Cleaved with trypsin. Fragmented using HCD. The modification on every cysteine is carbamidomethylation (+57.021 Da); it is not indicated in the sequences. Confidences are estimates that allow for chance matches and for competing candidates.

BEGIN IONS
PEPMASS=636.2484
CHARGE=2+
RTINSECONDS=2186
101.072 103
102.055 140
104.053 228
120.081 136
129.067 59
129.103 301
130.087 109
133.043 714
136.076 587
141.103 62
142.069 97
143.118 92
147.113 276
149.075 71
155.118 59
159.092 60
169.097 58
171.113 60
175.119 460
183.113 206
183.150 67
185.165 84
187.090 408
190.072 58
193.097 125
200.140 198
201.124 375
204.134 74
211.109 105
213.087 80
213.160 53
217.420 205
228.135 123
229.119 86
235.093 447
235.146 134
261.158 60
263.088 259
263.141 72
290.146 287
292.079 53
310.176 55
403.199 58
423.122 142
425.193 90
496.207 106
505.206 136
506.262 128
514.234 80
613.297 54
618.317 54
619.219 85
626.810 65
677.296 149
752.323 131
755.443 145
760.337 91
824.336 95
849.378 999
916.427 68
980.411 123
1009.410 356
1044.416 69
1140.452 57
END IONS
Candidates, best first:
  MMCPDMTTER	confident, 99%
PTMs: only the fixed ones
Theoretical neutral mass: 1270.4814 Da
Error: +0.6 ppm
Precursor neutral mass: 1270.482 Da
Order taken from the database: D5-M6, T7-E9
Annotated peaks: 175.119 is y1; 506.262 is y4; 752.323 is y6; 849.378 is y7; 425.193 is y7²⁺; 1009.410 is y8; 505.206 is y8²⁺; 1140.452 is y9; 263.088 is b2; 423.122 is b3; 496.207 is y8-H2O²⁺; 235.093 is a2; 102.055 is imm(E); 104.053 is imm(M); 133.043 is imm(C(cam))